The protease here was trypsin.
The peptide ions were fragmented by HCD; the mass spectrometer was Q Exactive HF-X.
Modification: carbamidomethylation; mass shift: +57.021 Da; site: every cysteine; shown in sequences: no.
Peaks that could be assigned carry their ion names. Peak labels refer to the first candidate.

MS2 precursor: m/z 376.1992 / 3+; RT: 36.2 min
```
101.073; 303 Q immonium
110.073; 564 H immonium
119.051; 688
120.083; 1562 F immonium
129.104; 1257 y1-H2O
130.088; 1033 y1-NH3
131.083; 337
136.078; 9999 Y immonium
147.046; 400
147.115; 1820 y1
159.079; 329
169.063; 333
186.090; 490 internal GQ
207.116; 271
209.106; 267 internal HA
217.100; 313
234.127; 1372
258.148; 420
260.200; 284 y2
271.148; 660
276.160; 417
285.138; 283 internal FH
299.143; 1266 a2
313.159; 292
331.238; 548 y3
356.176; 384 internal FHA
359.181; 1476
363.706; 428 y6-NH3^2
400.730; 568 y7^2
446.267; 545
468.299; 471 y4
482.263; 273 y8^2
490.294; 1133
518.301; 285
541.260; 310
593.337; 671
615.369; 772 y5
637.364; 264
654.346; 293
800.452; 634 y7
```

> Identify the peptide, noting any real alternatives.
YYGQFHALK
Conf.: high, 99%

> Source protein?
Amino acid ABC transporter ATP-binding protein (RAK27_00095, A0AAW9JR61, Carnobacterium maltaromaticum), residues 10 to 18.